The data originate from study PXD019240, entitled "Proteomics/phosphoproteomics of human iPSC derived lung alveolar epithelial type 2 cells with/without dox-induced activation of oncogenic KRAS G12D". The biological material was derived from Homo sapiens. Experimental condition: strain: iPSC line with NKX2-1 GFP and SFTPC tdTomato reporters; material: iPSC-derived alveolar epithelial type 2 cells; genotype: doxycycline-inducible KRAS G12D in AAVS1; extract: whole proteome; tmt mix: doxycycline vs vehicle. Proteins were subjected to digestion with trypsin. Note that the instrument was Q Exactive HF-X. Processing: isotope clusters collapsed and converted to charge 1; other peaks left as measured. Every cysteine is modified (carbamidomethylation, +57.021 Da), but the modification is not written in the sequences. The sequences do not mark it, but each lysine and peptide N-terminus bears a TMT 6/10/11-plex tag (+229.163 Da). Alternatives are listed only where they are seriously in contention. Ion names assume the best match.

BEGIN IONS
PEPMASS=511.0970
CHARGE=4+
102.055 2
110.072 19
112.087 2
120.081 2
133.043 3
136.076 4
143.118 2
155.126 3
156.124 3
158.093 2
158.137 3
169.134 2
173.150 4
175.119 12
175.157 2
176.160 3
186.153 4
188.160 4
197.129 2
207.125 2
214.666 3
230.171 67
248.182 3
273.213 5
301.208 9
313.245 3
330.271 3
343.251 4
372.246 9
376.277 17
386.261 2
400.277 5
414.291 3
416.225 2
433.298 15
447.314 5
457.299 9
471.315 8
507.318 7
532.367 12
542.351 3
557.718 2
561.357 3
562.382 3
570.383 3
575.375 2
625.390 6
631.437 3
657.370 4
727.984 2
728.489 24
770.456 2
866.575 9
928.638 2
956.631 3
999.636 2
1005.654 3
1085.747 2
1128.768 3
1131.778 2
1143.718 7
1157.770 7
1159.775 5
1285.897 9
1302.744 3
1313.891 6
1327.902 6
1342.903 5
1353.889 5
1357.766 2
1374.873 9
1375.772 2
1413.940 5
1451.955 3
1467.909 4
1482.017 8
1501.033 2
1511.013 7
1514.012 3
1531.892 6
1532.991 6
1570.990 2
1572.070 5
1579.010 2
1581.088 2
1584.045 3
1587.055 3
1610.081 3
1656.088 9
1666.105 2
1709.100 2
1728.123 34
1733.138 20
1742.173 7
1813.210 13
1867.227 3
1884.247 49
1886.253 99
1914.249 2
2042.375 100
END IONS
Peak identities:
376.277  y1 +K
433.298  y2 +G
532.367  y3 +V
631.437  y4 +V
728.489  y5 +P
1085.747  y6 +K
301.208  b1 +A
372.246  b2 +A
471.315  b3 +V
542.351  b4 +A
956.631  b6 +GK
1313.891  b7 +K
1666.105  b11
273.213  a1
928.638  a6
1285.897  a7
230.171  tag ion
Best match: AAVAGKKPVVGK
Posterior probability: 90%
Formula: C83[13C]16H173N19[15N]4O21 | Theoretical neutral mass: 2040.3595 Da | Precursor mass error: -0.3 ppm | Matched intensity: 24% | Protein's organism: Homo sapiens | Measured neutral mass: 2040.359 Da | Order not shown by the fragments: G5-K6